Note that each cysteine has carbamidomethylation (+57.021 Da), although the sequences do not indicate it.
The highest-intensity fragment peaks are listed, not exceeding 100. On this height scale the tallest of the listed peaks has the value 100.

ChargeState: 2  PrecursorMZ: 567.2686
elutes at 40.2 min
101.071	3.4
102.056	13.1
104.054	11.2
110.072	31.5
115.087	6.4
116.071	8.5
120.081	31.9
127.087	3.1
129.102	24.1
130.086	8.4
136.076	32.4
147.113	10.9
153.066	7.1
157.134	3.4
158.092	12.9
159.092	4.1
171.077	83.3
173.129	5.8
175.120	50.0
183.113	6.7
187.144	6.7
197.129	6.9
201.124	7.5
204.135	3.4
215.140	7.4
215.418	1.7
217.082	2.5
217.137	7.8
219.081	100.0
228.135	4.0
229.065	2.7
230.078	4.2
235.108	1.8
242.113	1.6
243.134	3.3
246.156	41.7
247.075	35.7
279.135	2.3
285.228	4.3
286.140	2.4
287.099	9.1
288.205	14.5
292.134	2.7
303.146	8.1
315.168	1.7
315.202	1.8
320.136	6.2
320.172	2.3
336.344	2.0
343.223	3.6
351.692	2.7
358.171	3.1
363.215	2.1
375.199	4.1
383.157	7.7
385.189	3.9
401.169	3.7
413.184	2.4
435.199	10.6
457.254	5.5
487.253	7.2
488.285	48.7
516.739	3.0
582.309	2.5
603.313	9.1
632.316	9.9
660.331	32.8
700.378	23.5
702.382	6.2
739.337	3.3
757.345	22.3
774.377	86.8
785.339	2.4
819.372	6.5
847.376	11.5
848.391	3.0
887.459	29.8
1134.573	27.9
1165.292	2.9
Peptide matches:
1. DMINGDIEAR [99%]
Mods: none
Molecular formula: C45H76N14O18S
Precursor error: +3.9 ppm
Bond coverage: 8 of 9
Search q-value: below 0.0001
Protein match: Flagellar hook-associated protein 1 (HMPREF9195_00146, A0AA87TG18)
Location: 166-175
Residues whose order the peaks leave open: D1-M2
Fragment assignments: 219.08 = a2, 774.38 = y7, 175.12 = y1, 488.29 = y4, 246.16 = y2, 247.08 = b2, 660.33 = y6, 887.46 = y8, 757.35 = y7-NH3, 102.06 = immonium E, 158.09 = y1-NH3, 104.05 = immonium M, 603.31 = y5, 287.10 = int(NGD), 215.14 = int(IE-CO), 375.20 = y3, 228.14 = int(IN), 243.13 = int(IE), 358.17 = y3-NH3, 229.07 = b2-H2O, 286.14 = int(GDI)

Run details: Sample details: material: cell pellet. The digest was prepared with trypsin. Measured on Q Exactive.